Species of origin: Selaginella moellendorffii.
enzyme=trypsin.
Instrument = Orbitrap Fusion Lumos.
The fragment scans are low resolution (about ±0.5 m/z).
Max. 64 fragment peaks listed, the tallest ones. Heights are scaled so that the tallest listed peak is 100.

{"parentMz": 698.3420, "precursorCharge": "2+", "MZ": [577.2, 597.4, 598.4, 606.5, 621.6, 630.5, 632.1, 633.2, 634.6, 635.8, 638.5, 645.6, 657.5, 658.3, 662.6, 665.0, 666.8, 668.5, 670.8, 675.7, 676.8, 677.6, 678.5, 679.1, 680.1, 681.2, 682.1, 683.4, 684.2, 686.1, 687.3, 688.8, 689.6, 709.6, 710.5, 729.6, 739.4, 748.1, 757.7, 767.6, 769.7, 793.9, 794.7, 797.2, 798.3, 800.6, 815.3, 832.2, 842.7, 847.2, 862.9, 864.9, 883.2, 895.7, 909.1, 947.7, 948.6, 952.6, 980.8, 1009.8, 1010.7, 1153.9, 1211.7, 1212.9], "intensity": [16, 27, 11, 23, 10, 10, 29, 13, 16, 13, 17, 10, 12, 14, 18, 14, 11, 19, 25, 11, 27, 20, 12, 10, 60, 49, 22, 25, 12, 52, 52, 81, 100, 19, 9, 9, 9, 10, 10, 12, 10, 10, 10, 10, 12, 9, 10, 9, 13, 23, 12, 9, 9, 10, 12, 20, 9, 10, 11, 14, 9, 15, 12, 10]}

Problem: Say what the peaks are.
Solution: 952.6 [y9+]; 1211.7 [y12+ +SDG]; 815.3 [b9+]; 683.4 [b8-H2O+]; 689.6 [parent-H2O++]; 684.2 [b8-H2O+ iso1]; 1212.9 [y12+ iso1]

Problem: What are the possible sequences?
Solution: AISDGGTVNATDFK [almost certain]

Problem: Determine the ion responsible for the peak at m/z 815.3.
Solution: At m/z 815.3 the ion is b9+, which denotes the first 9 residues (AISDGGTVN), charge 1+.

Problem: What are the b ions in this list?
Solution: b9.

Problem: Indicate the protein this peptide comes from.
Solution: Citrate synthase (SELMODRAFT_266549, D8QQT3), residues 59 to 72; the same sequence is also encoded elsewhere (other genes: 1).